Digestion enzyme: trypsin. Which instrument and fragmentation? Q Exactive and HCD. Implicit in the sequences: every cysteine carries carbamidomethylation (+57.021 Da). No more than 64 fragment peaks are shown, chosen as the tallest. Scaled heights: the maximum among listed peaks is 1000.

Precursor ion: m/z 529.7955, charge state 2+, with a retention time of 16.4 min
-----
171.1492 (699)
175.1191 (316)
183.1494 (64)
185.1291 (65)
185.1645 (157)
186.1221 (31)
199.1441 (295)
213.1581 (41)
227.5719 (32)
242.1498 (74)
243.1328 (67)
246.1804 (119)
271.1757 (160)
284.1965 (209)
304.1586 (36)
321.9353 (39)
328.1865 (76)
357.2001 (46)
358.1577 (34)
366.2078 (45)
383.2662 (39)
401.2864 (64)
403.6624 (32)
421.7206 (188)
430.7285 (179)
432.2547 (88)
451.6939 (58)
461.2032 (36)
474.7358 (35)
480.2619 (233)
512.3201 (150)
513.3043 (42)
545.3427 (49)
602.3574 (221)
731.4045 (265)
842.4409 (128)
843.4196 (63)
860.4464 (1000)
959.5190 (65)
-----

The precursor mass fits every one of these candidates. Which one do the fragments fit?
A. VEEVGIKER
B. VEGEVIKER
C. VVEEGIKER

(C)

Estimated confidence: secure
Fragment annotation: a(2) 171.1492; y(1) 175.1191; b(2) 199.1441; y(2) 304.1586; b(3) 328.1865; y(6)-H2O 2+ 357.2001; y(6) 2+ 366.2078; y(7)-H2O 2+ 421.7206; y(7) 2+ 430.7285; y(3) 432.2547; y(8) 2+ 480.2619; y(4) 545.3427; y(5) 602.3574; y(6) 731.4045; y(7)-H2O 842.4409; y(7)-NH3 843.4196; y(7) 860.4464; y(8) 959.5190